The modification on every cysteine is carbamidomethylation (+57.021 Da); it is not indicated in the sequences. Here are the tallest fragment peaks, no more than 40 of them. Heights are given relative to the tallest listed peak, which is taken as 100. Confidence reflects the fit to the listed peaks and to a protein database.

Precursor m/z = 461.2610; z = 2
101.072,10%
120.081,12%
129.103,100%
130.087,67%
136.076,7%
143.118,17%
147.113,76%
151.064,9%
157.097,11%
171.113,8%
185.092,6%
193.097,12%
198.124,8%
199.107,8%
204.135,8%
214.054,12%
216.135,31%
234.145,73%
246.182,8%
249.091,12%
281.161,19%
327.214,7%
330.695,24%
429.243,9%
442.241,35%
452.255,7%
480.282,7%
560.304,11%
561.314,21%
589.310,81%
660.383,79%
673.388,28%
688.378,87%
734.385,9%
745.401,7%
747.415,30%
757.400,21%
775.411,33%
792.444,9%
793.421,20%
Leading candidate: AVRDFVSK (99%)
Calculated mass: 920.5080 Da; Precursor error: -0.6 ppm; Intensity explained: 77%; Bonds covered: 6 of 7; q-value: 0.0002; Protein: Acyl-CoA dehydrogenase, short-chain specific (acdB, Q188I5); Location: 13-20
Assigned peaks: 120.08 F immonium, 129.10 y1-H2O, 130.09 y1-NH3, 143.12 a2, 147.11 y1, 171.11 b2, 216.14 y2-H2O, 234.15 y2, 327.21 b3, 442.24 b4, 452.26 precursor-H2O++, 480.28 y4, 561.31 a5, 589.31 b5, 660.38 a6, 688.38 b6, 734.39 y6-NH3, 747.42 a7, 757.40 b7-H2O, 775.41 b7

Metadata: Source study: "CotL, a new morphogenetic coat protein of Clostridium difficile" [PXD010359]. In terms of species, the sample is from Clostridioides difficile 630. Sample conditions: strain: 630; material: spores; extract: total spore proteins, urea 8 M. The proteins had been digested by trypsin. MS2 spectra: HCD, acquired on Q Exactive HF.